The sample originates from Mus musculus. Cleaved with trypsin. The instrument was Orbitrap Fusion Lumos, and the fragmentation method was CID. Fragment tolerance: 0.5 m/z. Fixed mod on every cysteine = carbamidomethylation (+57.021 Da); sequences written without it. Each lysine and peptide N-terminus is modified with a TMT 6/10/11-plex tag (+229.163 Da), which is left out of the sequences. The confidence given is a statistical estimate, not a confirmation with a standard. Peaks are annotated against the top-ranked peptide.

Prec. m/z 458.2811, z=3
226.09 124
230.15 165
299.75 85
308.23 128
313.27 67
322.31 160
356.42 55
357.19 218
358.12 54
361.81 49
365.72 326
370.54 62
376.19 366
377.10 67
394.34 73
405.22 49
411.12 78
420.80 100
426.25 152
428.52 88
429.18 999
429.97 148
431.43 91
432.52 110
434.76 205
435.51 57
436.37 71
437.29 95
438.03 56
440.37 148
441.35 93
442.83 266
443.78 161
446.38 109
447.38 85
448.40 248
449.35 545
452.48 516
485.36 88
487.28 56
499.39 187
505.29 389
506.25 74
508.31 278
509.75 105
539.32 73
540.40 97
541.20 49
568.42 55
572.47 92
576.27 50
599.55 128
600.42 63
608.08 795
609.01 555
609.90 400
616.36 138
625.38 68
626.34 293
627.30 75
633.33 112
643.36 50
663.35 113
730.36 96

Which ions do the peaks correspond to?
- y1, 376.19
- y2, 505.29
- y3, 633.33
- y4, 730.36
- y4^2, 365.72
- b4, 643.36
- b4^2, 322.31
- b6^2, 434.76
- b7^2, 499.39
- y2-H2O, 487.28
- b3-NH3, 539.32
- b4-H2O, 625.38
- parent-H2O^3, 452.48
- y1 iso1, 377.10
- y2 iso1, 506.25

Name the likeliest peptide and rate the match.
1. RGLSPQEK [0.99]

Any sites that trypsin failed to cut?
1, after R1.

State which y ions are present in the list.
y1, y2, y3 and y4.